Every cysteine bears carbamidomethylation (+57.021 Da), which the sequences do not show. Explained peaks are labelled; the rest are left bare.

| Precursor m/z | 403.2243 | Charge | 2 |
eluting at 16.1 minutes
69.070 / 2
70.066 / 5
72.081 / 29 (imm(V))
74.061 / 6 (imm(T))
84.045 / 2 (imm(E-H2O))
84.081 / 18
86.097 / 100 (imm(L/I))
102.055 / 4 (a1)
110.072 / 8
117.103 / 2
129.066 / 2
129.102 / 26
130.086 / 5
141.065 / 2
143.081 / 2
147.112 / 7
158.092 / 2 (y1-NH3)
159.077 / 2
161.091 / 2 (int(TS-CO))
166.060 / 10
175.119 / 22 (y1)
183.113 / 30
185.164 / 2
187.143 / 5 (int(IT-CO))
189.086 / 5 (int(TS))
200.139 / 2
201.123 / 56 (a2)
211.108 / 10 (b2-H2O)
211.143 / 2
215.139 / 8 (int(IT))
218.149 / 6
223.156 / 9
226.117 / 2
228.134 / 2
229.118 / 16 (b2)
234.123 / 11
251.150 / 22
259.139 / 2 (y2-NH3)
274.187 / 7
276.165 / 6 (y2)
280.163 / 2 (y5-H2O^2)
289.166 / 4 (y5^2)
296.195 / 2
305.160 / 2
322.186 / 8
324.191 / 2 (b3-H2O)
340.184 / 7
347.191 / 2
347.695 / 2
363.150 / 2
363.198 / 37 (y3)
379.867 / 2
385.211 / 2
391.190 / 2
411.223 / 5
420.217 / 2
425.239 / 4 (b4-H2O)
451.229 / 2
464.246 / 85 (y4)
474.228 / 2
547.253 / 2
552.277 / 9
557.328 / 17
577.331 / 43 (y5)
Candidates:
- EVITSTR | 0.99
PTMs: none
Precursor mass error: -0.1 ppm
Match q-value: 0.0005
Measured neutral mass: 804.434 Da
Stretches of unproven order: E1-V2

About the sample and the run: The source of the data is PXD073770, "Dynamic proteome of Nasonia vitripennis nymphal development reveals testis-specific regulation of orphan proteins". The biological material was derived from Nasonia vitripennis. Proteins were proteolysed with trypsin. Data were collected on Q Exactive HF.